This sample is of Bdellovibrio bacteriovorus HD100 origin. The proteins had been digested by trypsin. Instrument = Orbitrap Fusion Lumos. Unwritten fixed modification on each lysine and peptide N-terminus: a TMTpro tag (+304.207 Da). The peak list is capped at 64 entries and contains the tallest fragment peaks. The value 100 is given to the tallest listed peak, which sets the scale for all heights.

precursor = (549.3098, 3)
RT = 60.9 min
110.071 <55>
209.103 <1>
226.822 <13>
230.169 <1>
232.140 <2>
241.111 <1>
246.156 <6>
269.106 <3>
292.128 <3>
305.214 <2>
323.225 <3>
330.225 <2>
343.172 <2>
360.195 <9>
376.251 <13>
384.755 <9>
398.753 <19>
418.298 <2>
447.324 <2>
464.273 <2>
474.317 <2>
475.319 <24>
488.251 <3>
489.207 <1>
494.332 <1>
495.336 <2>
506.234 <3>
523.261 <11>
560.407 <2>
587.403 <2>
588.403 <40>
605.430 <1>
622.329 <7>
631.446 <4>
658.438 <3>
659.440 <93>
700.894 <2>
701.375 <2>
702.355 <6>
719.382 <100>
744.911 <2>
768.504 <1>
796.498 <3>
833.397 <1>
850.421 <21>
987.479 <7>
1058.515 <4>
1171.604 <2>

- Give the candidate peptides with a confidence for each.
  AVLAHMPVYQGR (confidence 99%)

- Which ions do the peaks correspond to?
  232.140 [y2 +GR], 360.195 [y3 +Q], 523.261 [y4 +Y], 622.329 [y5 +V], 719.382 [y6 +P], 850.421 [y7 +M], 987.479 [y8 +H], 1058.515 [y9 +A], 1171.604 [y10 +L], 376.251 [b1 +A], 475.319 [b2 +V], 588.403 [b3 +L], 659.440 [b4 +A], 796.498 [b5 +H], 398.753 [b5²⁺], 464.273 [b6²⁺ +M], 343.172 [y3-NH3], 506.234 [y4-NH3], 702.355 [y6-NH3], 833.397 [y7-NH3], 447.324 [a2], 560.407 [a3], 631.446 [a4], 768.504 [a5], 209.103 [int. AH], 241.111 [int. HM-CO], 269.106 [int. HM], 292.128 [int. YQ], 488.251 [int. PVYQ], 110.071 [immonium H], 305.214 [cleaved tag]

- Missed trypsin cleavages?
  None.